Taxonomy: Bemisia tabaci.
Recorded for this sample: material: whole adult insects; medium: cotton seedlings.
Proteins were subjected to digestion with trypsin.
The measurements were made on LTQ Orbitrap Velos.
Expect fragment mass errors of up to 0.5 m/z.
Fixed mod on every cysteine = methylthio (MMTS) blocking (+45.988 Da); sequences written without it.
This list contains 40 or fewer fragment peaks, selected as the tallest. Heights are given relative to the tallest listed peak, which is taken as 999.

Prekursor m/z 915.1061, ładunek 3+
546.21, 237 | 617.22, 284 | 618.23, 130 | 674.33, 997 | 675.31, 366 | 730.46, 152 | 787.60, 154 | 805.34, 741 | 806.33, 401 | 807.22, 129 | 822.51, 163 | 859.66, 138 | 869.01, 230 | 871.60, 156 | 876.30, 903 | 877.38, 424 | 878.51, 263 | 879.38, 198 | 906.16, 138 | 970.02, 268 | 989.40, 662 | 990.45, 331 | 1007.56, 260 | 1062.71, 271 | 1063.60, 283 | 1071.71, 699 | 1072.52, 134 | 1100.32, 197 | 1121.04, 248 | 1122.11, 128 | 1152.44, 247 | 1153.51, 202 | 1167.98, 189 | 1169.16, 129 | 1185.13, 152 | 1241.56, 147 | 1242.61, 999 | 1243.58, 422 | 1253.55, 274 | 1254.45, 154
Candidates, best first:
  MKDQVQQELTASMTYLAMGAHFSR, 99%
Mass error: +1.3 ppm | Share of listed intensity explained: 80% | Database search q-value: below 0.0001 | Protein match: Ferritin (Fer2, A0A2U9QWK6)
Matched peaks:
546.21 y4
617.22 y5
674.33 y6
805.34 y7
876.30 y8
989.40 y9
1152.44 y10
1253.55 y11
822.51 y15++
1007.56 y18++
1071.71 y19++
1121.04 y20++
1185.13 y21++
1242.61 y22++
871.60 y23+++
1100.32 b9
970.02 b17++
1167.98 b21++
1241.56 b22++
869.01 b15-H2O++
618.23 y5 M+1
675.31 y6 M+1
806.33 y7 M+1
877.38 y8 M+1
990.45 y9 M+1
1153.51 y10 M+1
1254.45 y11 M+1